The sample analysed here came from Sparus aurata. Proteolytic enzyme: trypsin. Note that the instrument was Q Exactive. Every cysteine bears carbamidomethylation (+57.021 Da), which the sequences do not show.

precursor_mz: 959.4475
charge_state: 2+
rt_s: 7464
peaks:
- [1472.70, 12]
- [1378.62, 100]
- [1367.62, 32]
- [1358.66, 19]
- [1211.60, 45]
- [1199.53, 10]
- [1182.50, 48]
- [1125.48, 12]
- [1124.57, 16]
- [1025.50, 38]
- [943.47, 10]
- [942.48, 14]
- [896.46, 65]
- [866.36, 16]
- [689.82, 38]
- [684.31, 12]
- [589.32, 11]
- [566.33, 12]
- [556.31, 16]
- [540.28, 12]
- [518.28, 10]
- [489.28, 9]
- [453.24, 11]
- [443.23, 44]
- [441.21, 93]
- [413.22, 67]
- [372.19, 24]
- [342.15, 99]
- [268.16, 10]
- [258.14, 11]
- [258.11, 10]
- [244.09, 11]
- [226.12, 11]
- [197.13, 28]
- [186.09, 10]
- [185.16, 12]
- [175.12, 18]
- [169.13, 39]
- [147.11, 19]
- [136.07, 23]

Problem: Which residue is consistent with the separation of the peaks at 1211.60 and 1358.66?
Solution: The two peaks differ by 147.06; this matches phenylalanine (F), residue mass 147.07.

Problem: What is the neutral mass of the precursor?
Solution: 1916.880 Da, obtained as 2 × (m/z − 1.00728).

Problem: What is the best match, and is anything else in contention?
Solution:
1) MGQENFSVEPYFSNLR	confident

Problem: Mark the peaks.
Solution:
ion	m/z
imm Y	136.07
y(1)	175.12
y(4)	489.28
y(7)	896.46
y(8)	1025.50
y(9)	1124.57
y(10)	1211.60
y(11)	1358.66
y(12)	1472.70